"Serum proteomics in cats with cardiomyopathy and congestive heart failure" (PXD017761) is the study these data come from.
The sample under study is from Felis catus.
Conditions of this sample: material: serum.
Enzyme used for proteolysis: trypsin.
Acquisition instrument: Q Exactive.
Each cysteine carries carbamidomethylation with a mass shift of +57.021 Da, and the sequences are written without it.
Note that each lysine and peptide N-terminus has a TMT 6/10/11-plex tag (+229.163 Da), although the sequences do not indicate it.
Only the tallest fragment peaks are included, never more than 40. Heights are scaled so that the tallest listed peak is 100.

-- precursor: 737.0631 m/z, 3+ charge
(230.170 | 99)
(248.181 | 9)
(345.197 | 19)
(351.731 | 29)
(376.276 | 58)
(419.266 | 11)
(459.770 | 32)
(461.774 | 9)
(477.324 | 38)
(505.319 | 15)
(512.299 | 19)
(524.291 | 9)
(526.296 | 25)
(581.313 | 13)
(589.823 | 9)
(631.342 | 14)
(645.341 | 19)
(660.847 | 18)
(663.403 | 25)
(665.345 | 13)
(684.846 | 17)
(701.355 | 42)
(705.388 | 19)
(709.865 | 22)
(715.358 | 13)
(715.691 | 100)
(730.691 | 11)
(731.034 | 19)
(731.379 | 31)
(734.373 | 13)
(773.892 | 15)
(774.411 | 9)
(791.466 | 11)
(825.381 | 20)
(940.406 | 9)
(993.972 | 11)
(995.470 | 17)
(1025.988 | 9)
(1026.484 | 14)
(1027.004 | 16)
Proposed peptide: KDTDENQEQWTK
P(correct): 99%
PTMs: only the fixed ones; Formula: C87[13C]12H156N21[15N]3O32; Precursor error: +2.0 ppm; Cleavages seen: 9 of 11; Species: Felis catus; Residues the ladder does not order: K1-D2, T3-D4
Ions assigned:
m/z 230.17: intact tag
m/z 351.73: b2++
m/z 376.28: y1
m/z 459.77: b4++
m/z 477.32: y2
m/z 524.29: b5++
m/z 581.31: b6++
m/z 645.34: b7++
m/z 663.40: y3
m/z 701.36: b8-NH3++
m/z 709.87: b8++
m/z 773.89: b9++
m/z 791.47: y4